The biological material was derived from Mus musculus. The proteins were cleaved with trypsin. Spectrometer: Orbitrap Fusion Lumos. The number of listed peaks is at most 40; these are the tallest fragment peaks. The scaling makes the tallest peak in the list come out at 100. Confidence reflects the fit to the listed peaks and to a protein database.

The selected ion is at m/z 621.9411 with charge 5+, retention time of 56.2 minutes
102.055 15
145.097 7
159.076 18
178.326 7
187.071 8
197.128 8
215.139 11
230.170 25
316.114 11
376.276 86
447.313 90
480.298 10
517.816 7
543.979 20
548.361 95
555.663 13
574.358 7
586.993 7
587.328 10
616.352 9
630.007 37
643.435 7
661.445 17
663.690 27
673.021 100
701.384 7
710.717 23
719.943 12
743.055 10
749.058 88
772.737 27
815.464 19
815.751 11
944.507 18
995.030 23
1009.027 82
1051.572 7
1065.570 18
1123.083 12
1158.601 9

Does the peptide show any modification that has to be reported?
Yes, this peptide has a TMT 6/10/11-plex tag on the N-terminus, a TMT 6/10/11-plex tag on K2, deamidation on N15 and a TMT 6/10/11-plex tag on K21.

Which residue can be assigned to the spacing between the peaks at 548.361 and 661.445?
Subtraction gives 113.084, which matches the residue mass of leucine or isoleucine (L/I) (113.084).

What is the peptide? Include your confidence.
- (tmt)-IK(tmt)EVTERAEDEEEIN(deam)AELTAK(tmt) (95%)

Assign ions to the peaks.
673.021 b13³⁺, 548.361 y3, 447.313 y2, 749.058 b15³⁺, 376.276 y1, 1009.027 b13²⁺, 630.007 b12³⁺, 772.737 b16³⁺, 230.170 whole tag, 710.717 b14³⁺, 543.979 b10³⁺, 815.464 b10²⁺, 944.507 b12²⁺, 1065.570 b14²⁺, 159.076 int N(deam)A-CO, 661.445 y4, 102.055 E immonium, 1123.083 b15²⁺, 215.139 int LT, 316.114 int AED, 815.751 b17³⁺, 587.328 b11³⁺ M+1, 1158.601 b16²⁺, 197.128 int LT-H2O, 187.071 int N(deam)A, 586.993 b11³⁺, 643.435 y4-H2O